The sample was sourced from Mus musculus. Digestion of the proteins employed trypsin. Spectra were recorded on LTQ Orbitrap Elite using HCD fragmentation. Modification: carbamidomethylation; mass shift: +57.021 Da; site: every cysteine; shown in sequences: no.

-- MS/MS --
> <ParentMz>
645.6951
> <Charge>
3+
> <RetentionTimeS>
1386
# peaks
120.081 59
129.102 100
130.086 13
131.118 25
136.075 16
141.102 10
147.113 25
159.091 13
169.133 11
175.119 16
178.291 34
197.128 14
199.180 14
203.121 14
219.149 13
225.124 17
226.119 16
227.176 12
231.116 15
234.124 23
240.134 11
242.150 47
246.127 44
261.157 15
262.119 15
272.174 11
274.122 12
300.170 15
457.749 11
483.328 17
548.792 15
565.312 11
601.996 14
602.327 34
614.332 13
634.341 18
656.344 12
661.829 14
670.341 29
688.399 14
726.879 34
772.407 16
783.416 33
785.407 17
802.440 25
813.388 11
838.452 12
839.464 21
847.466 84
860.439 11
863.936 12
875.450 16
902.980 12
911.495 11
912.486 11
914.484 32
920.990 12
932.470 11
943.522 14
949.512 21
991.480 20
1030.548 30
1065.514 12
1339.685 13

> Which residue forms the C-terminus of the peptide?
It is lysine (K).

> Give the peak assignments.
120.08 [immonium F]; 129.10 [y1-H2O]; 130.09 [y1-NH3]; 147.11 [y1]; 199.18 [internal LL-CO]; 225.12 [b2-NH3]; 227.18 [internal LL]; 234.12 [internal FN-CO]; 242.15 [b2]; 261.16 [y2]; 262.12 [internal FN]; 483.33 [b4]; 548.79 [y9++]; 565.31 [y14+++]; 661.83 [y11-NH3++]; 670.34 [y11++]; 688.40 [y6]; 726.88 [y12++]; 783.42 [y13++]; 785.41 [y7-NH3]; 802.44 [y7]; 847.47 [y14++]; 902.98 [y15-NH3++]; 911.50 [y15++]; 949.51 [y8]

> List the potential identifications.
IQKLLQDFFNGKELNK
ID confidence: 0.99
Competing matches: none found